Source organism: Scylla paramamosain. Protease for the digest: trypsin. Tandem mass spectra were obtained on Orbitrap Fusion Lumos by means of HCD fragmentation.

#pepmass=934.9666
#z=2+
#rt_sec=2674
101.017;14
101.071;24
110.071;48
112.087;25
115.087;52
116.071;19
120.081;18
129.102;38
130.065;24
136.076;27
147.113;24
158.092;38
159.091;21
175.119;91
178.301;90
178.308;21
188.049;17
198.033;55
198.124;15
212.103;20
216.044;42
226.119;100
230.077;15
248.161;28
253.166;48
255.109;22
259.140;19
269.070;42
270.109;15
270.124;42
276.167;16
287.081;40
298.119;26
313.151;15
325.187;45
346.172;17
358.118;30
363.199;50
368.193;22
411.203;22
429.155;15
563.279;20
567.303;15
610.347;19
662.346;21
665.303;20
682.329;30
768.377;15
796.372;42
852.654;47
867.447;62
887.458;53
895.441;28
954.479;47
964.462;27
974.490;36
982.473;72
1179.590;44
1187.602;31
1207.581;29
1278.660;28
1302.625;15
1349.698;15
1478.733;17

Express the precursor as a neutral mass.
1867.919 Da = 2 × (m/z − 1.00728).

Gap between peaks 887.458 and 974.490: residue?
Spacing 87.032 -> serine (S), residue mass 87.032.

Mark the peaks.
immonium Q	101.071
immonium R-17	112.087
y1-17	158.092
immonium W	159.091
y1	175.119
y2-17	259.140
a2	270.124
y2	276.167
b2	298.119
int. SPQ	313.151
int. PQV	325.187
y3-17	346.172
y3	363.199
b3	411.203
y5	563.279
b4	567.303
y6	662.346
b5-17	665.303
b5	682.329
a6	768.377
b6	796.372
a7	867.447
y8	887.458
b7	895.441
a8	954.479
b8-18	964.462
y9	974.490
b8	982.473
a10	1179.590
y11	1187.602
b10	1207.581
y12	1302.625

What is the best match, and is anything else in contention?
[-17.0265]-QWLRDNVSPQVAESTR (prob. 99%)

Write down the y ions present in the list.
y1, y2, y3, y5, y6, y8, y9, y11 and y12.

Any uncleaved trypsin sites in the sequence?
Cleavage did not occur after R4; the total is 1.

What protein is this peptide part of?
Triosephosphate isomerase (A0A1L5YRA2), residues 190 to 205 (shared; other genes: 1).

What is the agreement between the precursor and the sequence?
m/z calculated: 934.9661. Resulting error: +0.5 ppm.